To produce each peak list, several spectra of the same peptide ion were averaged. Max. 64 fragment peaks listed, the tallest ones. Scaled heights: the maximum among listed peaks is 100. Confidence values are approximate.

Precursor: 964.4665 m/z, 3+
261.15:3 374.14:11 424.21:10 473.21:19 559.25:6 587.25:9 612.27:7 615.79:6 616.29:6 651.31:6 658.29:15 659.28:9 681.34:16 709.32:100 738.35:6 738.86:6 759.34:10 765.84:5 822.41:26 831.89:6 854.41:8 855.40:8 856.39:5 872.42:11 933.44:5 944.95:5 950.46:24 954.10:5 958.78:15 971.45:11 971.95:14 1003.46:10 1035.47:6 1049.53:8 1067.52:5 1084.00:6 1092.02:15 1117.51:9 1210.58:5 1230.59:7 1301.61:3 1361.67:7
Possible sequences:
1. NQMVNATLMNIADNPTNVQLPGMYNK: confident
Mods: none | Matched intensity: 78% | Bonds covered: 19 of 25 | Protein's organism: Zea mays | Order taken from the database: N1-M3, P15-N17, G22-M23, N25-K26
Annotation: 261.15 = y2, 374.14 = b3, 424.21 = y3, 473.21 = b4, 559.25 = a5, 587.25 = b5, 612.27 = y5, 658.29 = b6, 681.34 = y12²⁺, 709.32 = y6, 738.35 = y13²⁺, 738.86 = y13²⁺ iso1, 759.34 = b7, 822.41 = y7, 854.41 = b8-H2O, 855.40 = b8-NH3, 856.39 = b8-NH3 iso1, 872.42 = b8, 933.44 = y8-NH3, 944.95 = y17²⁺, 950.46 = y8, 958.78 = parent-NH3³⁺, 1003.46 = b9, 1049.53 = y9, 1117.51 = b10, 1230.59 = b11, 1301.61 = b12, 1361.67 = y12

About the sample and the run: The sample material stems from Zea mays. Fragmentation method: CID.